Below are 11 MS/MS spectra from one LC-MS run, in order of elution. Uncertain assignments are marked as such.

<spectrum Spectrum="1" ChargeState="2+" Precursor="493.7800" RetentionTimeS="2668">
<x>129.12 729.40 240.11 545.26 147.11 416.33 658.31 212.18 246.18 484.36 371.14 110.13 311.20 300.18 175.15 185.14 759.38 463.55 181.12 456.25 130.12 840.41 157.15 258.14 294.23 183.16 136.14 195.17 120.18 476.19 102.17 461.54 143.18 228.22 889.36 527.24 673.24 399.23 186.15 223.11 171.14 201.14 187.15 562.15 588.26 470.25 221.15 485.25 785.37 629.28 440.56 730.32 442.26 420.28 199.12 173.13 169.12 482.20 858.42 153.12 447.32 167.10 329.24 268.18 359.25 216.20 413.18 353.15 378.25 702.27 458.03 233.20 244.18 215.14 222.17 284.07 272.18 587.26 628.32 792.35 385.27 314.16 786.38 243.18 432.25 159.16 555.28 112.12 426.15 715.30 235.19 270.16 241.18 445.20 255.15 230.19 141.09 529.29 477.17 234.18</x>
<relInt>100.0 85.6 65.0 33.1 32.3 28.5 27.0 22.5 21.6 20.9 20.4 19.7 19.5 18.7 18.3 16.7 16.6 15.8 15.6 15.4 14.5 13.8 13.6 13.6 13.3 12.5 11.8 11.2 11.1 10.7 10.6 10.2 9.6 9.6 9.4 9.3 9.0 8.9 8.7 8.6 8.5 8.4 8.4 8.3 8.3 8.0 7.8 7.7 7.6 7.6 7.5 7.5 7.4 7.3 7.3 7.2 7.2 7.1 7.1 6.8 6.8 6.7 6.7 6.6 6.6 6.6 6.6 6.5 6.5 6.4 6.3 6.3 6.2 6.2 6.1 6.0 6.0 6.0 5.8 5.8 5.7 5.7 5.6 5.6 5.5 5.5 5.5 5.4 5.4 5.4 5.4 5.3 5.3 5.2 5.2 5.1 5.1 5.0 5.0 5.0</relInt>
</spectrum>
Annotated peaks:
147.11 → y1
246.18 → y2
359.25 → y3
416.33 → y4
545.26 → y5
658.31 → y6
729.40 → y7
258.14 → b2
329.24 → b3
442.26 → b4
628.32 → b6
840.41 → b8
129.12 → y1-H2O
228.22 → y2-H2O
399.23 → y4-NH3
240.11 → b2-H2O
311.20 → b3-H2O
230.19 → a2
730.32 → y7+i
Likeliest peptide: (+42.01)-SQAIEGLVK - 80%

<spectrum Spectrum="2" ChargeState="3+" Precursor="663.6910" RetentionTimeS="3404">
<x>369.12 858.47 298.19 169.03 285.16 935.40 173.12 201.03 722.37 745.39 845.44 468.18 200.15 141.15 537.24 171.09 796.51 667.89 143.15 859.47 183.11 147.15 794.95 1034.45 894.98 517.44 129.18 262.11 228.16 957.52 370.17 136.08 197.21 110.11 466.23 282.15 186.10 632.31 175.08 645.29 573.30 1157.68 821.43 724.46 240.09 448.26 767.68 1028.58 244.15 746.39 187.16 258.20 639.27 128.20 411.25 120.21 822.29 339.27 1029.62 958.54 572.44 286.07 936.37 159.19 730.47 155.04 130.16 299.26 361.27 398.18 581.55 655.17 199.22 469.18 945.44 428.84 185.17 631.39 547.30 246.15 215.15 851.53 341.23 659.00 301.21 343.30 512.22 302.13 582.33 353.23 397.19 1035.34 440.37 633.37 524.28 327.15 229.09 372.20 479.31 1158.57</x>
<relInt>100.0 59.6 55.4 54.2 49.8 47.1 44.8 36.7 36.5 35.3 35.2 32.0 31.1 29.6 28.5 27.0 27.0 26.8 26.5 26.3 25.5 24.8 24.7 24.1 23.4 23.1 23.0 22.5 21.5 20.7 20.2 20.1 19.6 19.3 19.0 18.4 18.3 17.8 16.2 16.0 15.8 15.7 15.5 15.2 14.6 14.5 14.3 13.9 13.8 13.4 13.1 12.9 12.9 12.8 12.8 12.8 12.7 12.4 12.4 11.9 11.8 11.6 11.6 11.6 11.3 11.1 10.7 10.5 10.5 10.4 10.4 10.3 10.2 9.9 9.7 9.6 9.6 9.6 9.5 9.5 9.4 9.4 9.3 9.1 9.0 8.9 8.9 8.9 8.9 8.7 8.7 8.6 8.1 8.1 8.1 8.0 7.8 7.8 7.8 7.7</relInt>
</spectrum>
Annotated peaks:
175.08 → y1
246.15 → y2
466.23 → y4
537.24 → y5
722.37 → y6
821.43 → y7
935.40 → y8
468.18 → y8^2
639.27 → y11^2
667.89 → y12^2
724.46 → y13^2
796.51 → y15^2
945.44 → y18^2
171.09 → b2
285.16 → b3
398.18 → b4
524.28 → b6-H2O
228.16 → y2-H2O or b5^2
136.08 → Imm-Y
936.37 → y8+i
Likeliest peptide: VANLGSLGDQVNVK(+57.02)AGYAR - 75%

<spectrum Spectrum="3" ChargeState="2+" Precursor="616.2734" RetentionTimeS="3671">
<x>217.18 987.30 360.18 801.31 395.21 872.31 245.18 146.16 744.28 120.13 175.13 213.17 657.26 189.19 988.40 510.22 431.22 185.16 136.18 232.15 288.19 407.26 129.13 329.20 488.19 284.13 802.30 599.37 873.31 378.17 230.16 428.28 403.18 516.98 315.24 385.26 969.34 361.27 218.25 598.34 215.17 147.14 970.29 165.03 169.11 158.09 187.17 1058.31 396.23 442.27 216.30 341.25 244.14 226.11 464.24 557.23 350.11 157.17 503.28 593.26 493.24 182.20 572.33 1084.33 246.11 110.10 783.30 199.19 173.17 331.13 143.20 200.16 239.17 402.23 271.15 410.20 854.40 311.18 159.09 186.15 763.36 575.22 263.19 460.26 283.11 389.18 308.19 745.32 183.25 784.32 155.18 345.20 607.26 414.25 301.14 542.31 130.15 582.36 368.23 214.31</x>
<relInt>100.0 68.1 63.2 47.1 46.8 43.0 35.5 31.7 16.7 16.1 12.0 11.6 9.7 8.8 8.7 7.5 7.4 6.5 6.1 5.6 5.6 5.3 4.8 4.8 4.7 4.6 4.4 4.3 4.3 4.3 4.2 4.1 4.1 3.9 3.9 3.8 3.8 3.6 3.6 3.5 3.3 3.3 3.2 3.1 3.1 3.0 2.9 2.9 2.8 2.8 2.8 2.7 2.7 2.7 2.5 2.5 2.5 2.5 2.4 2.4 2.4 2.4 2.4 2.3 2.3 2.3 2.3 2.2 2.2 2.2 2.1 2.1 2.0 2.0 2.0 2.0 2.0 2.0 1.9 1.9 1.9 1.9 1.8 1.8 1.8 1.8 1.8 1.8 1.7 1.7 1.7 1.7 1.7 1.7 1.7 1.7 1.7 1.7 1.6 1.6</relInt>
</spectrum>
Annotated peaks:
175.13 → y1
232.15 → y2
395.21 → y3
510.22 → y4
657.26 → y5
744.28 → y6
801.31 → y7
872.31 → y8
987.30 → y9
245.18 → b2
360.18 → b3
431.22 → b4
488.19 → b5
575.22 → b6
157.17 → y1-H2O
158.09 → y1-NH3
215.17 → y2-NH3
378.17 → y3-NH3
189.19 → y3-H2O^2
493.24 → y4-NH3
783.30 → y7-H2O
969.34 → y9-H2O
557.23 → b6-H2O
146.16 → a1
217.18 → a2
403.18 → a4
120.13 → Imm-F
136.18 → Imm-Y
361.27 → b3+i
396.23 → y3+i
745.32 → y6+i
802.30 → y7+i
873.31 → y8+i
988.40 → y9+i
Likeliest peptide: (+26.02)-FADAGSFDYGR - 75%

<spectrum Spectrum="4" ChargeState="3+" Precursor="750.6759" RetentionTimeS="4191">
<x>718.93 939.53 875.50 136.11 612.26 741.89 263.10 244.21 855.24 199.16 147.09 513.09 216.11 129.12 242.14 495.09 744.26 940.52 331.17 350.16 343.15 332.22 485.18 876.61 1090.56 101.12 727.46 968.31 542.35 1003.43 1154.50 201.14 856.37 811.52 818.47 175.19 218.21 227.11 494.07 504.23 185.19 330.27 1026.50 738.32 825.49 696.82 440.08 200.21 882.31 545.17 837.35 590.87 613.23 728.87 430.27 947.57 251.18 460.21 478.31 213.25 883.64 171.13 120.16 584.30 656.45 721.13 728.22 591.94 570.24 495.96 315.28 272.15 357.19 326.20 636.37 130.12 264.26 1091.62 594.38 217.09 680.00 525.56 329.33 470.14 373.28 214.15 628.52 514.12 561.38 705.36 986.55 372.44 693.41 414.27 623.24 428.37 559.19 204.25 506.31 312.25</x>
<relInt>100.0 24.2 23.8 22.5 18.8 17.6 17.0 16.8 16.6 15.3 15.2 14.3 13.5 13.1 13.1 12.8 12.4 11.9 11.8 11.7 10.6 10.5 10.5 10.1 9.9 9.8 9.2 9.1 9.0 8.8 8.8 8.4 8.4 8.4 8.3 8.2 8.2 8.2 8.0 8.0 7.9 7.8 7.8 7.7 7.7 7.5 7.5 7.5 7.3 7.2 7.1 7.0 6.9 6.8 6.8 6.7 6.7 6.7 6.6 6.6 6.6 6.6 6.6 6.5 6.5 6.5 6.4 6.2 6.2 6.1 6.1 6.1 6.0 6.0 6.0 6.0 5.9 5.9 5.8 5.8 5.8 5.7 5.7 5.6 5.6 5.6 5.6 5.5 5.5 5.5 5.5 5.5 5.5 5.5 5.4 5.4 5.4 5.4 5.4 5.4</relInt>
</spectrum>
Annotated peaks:
147.09 → y1
218.21 → y2
331.17 → y3
494.07 → y4
738.32 → y6
825.49 → y7
882.31 → y8
939.53 → y9
1154.50 → y11
263.10 → b2
350.16 → b3
513.09 → b4
612.26 → b5
855.24 → b7
968.31 → b8
129.12 → y1-H2O
201.14 → y2-NH3
495.09 → b4-H2O
837.35 → b7-H2O
485.18 → a4 or b8^2
136.11 → Imm-Y
514.12 → b4+i
613.23 → b5+i
856.37 → b7+i
940.52 → y9+i
Likeliest peptide: M(+15.99)DSYVDQLQSQGGSMIM(+31.99)LAK - 70% / M(+15.99)DSYVDQLQSQGGSM(+31.99)IMLAK - 20%
Positional isomers that this scan does not fully resolve.

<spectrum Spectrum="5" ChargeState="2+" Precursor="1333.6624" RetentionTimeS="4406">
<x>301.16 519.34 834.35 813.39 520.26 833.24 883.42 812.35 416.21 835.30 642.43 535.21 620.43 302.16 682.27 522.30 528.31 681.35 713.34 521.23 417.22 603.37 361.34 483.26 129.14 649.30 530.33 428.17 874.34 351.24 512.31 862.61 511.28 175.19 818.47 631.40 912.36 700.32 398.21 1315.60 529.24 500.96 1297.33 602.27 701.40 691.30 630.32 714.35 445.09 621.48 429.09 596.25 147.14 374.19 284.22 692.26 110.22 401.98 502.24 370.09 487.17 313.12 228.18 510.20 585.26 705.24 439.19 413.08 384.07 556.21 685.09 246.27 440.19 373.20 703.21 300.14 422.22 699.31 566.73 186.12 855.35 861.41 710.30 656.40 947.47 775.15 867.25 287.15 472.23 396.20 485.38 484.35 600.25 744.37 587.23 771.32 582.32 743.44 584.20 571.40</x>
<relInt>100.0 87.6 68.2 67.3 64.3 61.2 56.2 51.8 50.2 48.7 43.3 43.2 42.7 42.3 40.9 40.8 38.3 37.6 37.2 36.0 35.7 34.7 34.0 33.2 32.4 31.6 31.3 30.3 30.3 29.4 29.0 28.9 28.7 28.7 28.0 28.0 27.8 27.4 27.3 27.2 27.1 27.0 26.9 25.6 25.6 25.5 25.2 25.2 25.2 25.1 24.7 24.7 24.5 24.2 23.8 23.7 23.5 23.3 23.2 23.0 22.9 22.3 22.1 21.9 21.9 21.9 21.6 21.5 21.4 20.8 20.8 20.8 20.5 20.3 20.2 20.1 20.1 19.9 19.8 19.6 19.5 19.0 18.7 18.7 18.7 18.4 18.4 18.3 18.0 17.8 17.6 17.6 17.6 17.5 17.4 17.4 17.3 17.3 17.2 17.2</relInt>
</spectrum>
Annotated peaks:
147.14 → y1
246.27 → y2
361.34 → y3
535.21 → y5
649.30 → y6
812.35 → y7
883.42 → y8
228.18 → b2
528.31 → b5
656.40 → b6
743.44 → b7
129.14 → y1-H2O
396.20 → b4-NH3
510.20 → b5-H2O
511.28 → b5-NH3
Likeliest peptide: KVANDQSIDLVVDAN(+0.98)TVAYNSSDVK - 35% / KVANDQ(+0.98)SIDLVVDANTVAYNSSDVK - 5%
Positional isomers that this scan does not fully resolve.

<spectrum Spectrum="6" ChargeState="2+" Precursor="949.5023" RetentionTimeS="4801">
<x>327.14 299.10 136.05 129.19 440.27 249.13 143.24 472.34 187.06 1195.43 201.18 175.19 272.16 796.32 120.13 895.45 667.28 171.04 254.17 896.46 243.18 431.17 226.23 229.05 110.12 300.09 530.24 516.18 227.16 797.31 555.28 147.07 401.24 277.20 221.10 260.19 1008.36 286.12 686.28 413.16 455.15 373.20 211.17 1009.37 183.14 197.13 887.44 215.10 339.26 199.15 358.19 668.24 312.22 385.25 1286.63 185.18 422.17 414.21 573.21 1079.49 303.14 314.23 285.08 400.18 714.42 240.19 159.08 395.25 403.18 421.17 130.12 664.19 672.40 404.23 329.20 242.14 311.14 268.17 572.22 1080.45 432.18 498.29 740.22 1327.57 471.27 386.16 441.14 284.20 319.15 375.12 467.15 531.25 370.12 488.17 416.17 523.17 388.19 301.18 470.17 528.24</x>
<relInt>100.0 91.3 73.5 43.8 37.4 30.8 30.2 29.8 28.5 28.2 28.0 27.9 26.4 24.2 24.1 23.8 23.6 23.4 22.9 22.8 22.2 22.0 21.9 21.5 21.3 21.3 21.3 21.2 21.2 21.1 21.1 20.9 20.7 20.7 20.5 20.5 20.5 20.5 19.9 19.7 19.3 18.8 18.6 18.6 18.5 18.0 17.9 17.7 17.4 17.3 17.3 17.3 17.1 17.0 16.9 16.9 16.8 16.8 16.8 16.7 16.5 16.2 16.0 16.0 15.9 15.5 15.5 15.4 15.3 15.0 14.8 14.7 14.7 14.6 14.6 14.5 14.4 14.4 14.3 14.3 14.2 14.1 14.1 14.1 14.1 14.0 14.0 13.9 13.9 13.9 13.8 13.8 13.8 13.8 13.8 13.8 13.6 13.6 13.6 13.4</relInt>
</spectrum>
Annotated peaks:
175.19 → y1
303.14 → y2
431.17 → y3
530.24 → y4
667.28 → y5
796.32 → y6
895.45 → y7
1008.36 → y8
1079.49 → y9
171.04 → b2
272.16 → b3
285.08 → y2-H2O
286.12 → y2-NH3
413.16 → y3-H2O
254.17 → b3-H2O
401.24 → b4-H2O
572.22 → b6-H2O
573.21 → b6-NH3
686.28 → b7-NH3
143.24 → a2 or y2-H2O^2
110.12 → Imm-H
120.13 → Imm-F
1080.45 → y9+i
Likeliest peptide: GITFGNIDAIVEHVQQR selected as M+1 - 99%
Calculated monoisotopic mass: 1895.9854 Da
Intensity explained: 23%

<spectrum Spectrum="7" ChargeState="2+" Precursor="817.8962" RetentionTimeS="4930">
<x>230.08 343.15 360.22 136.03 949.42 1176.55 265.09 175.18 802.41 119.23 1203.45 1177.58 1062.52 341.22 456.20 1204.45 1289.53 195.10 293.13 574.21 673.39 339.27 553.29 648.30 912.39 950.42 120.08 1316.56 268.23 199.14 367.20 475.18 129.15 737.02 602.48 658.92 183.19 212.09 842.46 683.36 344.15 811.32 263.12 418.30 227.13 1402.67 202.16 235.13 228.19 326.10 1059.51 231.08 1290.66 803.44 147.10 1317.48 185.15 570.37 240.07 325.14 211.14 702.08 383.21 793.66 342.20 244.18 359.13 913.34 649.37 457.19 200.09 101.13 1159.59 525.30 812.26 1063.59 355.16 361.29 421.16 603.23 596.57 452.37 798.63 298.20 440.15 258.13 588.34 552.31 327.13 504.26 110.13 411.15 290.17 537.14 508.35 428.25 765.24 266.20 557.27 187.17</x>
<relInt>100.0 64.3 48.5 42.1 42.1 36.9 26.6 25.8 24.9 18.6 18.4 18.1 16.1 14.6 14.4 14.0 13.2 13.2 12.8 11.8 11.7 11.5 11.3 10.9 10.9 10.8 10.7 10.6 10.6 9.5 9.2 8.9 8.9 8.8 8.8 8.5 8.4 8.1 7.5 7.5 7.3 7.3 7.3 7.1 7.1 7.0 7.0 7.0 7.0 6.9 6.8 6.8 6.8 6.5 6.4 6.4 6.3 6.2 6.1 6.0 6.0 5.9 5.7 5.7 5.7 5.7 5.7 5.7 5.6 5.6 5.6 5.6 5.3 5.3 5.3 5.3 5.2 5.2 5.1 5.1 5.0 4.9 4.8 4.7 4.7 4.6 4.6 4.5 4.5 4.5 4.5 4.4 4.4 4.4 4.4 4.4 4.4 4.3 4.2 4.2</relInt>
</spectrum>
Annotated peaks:
175.18 → y1
588.34 → y5
802.41 → y7
1177.58 → y10
129.15 → b2
230.08 → b3
456.20 → b5
603.23 → b6
570.37 → y5-H2O
683.36 → y6-H2O
1159.59 → y10-H2O
1289.53 → y11-NH3
212.09 → b3-H2O
101.13 → a2
202.16 → a3
428.25 → a5
457.19 → b5+i
1290.66 → y11-NH3+i
Likeliest peptide: GATPEM(+15.99)VETLENGLR selected as M+2 - 90%
Calculated monoisotopic mass: 1631.7825 Da
Intensity explained: 25%

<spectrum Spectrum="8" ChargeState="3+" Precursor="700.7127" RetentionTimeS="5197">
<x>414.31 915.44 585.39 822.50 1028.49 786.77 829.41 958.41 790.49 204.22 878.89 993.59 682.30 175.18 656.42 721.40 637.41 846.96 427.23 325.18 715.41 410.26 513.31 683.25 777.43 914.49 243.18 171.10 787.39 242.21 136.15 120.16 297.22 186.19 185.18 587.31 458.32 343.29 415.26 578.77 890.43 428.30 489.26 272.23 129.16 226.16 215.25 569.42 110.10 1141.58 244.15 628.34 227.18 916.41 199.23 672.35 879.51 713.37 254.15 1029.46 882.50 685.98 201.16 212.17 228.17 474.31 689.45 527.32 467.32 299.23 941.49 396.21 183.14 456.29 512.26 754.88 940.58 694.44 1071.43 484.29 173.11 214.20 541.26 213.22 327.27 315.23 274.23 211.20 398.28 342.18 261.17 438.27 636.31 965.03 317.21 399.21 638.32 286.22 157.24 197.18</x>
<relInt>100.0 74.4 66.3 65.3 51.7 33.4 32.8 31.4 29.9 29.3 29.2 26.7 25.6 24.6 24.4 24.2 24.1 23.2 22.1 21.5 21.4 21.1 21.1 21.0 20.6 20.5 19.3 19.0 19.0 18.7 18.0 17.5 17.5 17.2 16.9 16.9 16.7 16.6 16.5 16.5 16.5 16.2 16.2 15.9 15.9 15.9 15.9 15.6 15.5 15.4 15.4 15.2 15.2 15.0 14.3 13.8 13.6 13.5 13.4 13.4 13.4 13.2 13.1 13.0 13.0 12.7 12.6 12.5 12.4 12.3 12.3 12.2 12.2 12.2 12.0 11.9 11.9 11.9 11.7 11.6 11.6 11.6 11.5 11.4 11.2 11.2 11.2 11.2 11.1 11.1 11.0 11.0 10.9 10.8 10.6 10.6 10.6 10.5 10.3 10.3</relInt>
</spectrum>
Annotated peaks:
175.18 → y1
274.23 → y2
474.31 → y4
777.43 → y7
890.43 → y8
578.77 → y10^2
636.31 → y11^2
685.98 → y12^2
721.40 → y13^2
786.77 → y14^2
822.50 → y15^2
878.89 → y16^2
914.49 → y17^2
965.03 → y18^2
993.59 → y19^2
171.10 → b2
272.23 → b3
343.29 → b4
456.29 → b5
527.32 → b6
254.15 → b3-H2O
325.18 → b4-H2O
438.27 → b5-H2O
110.10 → Imm-H
Likeliest peptide: LGTALAMAVDHEIGM(+15.99)VSLVR selected as M+1 - 90%
Calculated monoisotopic mass: 2098.0915 Da
Intensity explained: 25%

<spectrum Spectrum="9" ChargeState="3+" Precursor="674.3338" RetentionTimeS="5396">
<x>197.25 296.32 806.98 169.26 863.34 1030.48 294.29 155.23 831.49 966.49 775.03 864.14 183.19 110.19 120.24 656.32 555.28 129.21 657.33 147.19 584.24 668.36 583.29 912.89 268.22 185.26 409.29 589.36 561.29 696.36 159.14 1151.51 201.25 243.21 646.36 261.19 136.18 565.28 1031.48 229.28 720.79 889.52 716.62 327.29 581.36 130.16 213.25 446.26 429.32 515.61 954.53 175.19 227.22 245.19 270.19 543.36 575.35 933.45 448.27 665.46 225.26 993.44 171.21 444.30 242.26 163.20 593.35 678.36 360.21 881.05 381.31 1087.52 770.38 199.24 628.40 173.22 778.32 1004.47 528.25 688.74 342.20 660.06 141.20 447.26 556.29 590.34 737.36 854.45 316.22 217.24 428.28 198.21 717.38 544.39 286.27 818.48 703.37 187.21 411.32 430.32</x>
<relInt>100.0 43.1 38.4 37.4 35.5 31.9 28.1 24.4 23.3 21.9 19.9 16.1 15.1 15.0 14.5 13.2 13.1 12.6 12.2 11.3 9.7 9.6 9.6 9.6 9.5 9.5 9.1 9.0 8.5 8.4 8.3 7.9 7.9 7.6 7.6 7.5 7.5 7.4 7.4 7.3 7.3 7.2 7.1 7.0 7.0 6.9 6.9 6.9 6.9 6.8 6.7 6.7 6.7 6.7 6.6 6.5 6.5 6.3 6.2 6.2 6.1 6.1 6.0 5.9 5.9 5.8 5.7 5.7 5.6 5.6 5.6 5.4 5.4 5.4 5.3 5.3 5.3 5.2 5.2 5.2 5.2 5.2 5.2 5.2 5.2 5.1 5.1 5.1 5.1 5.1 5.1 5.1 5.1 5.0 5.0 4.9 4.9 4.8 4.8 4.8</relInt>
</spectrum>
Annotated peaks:
147.19 → y1
294.29 → y2
409.29 → y3
657.33 → y5
770.38 → y6
933.45 → y7
1030.48 → y8
584.24 → y9^2
863.34 → y14^2
912.89 → y15^2
197.25 → b2
296.32 → b3
581.36 → b6
129.21 → y1-H2O
169.26 → a2
268.22 → a3
806.98 → y13^2 or b14^2
668.36 → p-H2O^3
110.19 → Imm-H
120.24 → Imm-F
136.18 → Imm-Y
159.14 → Imm-W
1031.48 → y8+i
Likeliest peptide: (+26.02)-LGVLGDWSHPYLTM(+15.99)DFK - 85%
Calculated monoisotopic mass: 2019.9764 Da
Intensity explained: 45%

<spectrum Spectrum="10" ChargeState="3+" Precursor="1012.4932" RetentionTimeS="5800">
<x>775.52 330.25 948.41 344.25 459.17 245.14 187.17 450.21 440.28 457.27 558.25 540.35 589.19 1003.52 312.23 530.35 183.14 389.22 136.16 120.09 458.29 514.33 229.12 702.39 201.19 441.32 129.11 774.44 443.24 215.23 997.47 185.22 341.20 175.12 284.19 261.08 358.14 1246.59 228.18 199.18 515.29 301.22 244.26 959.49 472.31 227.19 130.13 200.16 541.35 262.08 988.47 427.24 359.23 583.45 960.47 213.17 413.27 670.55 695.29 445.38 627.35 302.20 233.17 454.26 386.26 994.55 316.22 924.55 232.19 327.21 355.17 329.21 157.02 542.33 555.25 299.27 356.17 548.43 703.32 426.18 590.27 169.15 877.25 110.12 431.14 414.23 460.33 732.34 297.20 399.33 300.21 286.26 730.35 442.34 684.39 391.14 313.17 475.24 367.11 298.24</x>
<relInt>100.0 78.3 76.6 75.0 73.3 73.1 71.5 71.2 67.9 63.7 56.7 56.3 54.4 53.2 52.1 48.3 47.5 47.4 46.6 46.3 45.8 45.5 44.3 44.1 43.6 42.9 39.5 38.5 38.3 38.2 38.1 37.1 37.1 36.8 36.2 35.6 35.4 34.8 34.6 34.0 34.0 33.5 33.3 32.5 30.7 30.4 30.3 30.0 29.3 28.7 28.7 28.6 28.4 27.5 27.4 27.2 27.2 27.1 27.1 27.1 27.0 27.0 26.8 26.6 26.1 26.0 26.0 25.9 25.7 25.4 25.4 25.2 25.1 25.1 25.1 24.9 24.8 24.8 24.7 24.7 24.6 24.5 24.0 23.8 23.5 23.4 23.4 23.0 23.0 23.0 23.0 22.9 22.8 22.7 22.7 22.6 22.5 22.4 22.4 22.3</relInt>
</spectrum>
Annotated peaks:
261.08 → y2
245.14 → b2
358.14 → b3
457.27 → b4
583.45 → b11^2
129.11 → y1-H2O
330.25 → a3
110.12 → Imm-H
120.09 → Imm-F
136.16 → Imm-Y
Likeliest peptide: EDLVNAGNTNHYLFTPFHYVVDIN(+0.98)NK - 15% / EDLVNAGNTNHYLFTPFHYVVDINN(+0.98)K - 10% / EDLVN(+0.98)AGNTNHYLFTPFHYVVDINNK - 5%

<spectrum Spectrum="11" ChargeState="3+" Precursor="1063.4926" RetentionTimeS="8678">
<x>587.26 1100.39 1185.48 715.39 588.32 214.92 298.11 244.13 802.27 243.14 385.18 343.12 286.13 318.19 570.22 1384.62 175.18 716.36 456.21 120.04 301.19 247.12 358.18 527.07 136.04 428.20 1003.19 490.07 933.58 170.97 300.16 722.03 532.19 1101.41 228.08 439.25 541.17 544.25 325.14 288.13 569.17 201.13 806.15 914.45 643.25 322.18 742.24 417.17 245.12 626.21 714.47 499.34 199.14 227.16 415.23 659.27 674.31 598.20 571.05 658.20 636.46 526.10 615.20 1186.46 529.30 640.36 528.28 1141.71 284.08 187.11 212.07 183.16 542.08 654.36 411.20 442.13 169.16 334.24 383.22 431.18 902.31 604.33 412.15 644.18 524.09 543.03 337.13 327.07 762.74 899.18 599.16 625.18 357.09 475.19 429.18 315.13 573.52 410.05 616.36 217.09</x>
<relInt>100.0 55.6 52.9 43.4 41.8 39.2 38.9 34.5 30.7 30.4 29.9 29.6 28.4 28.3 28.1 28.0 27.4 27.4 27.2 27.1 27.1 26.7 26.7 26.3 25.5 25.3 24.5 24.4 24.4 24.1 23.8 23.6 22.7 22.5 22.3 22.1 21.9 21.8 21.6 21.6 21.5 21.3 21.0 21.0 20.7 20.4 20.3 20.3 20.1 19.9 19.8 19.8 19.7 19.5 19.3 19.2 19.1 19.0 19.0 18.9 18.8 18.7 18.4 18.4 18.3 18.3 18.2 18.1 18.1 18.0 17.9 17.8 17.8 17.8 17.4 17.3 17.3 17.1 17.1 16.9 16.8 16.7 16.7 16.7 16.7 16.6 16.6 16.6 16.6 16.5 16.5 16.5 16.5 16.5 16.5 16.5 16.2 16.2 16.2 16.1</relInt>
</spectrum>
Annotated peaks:
175.18 → y1
322.18 → y2
490.07 → y4
587.26 → y5
715.39 → y7
802.27 → y8
933.58 → y9
217.09 → b2
199.14 → b2-H2O
541.17 → b5-H2O
1100.39 → b10-H2O
640.36 → y6-H2O or b6-H2O
658.20 → b6 or y6
120.04 → Imm-F
588.32 → y5+i
1101.41 → b10-H2O+i
Likeliest peptide: ESLNDVM(+15.99)AELGMTEGFDVGLEMSGAPPAFR selected as M+2 - 45% / ESLNDVMAELGM(+15.99)TEGFDVGLEMSGAPPAFR selected as M+2 - 15% / ESLNDVMAELGMTEGFDVGLEM(+15.99)SGAPPAFR selected as M+2 - 10%
Positional isomers that this scan does not fully resolve.

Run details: The material is from Salmonella phage SPN3US. Experimental condition: material: cells; medium: M9CA medium with glucose. Digested with trypsin. The spectra were recorded on Orbitrap Fusion Lumos. Fragment masses are of low resolution, good to about 0.5 m/z.